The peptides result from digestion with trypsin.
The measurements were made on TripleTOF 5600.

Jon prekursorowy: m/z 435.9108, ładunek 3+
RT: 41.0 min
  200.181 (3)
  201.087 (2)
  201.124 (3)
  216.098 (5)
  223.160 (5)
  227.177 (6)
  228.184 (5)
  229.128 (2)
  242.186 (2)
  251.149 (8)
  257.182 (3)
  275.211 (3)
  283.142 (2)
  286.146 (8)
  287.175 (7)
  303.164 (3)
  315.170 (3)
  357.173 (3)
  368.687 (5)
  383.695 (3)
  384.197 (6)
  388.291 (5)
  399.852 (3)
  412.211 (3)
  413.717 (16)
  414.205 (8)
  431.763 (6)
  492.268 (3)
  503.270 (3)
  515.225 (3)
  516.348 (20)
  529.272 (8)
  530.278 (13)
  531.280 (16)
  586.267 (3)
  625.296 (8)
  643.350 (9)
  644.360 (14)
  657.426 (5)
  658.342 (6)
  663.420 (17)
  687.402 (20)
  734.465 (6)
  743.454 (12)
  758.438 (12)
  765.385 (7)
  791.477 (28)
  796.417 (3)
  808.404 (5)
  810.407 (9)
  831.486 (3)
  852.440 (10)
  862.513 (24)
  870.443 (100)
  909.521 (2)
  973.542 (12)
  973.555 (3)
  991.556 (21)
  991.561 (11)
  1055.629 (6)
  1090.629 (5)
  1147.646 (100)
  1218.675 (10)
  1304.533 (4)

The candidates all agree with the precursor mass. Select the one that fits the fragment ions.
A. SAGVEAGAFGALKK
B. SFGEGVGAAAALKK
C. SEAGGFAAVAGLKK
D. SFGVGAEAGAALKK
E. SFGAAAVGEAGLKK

A. b and y ions matched: 14 for A, 3 for B, 5 for C, 3 for D and 5 for E.

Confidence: 99%
Peak annotations: int EA 201.087 | b3 216.098 | int LK 242.186 | y2 275.211 | b4 315.170 | y3 388.291 | y9^2+ 431.763 | y5 516.348 | b8-H2O 625.296 | y6 663.420 | y7 734.465 | y8 791.477 | y9 862.513 | y10-H2O 973.542 | y10 991.556 | y11 1090.629 | y12 1147.646 | y13 1218.675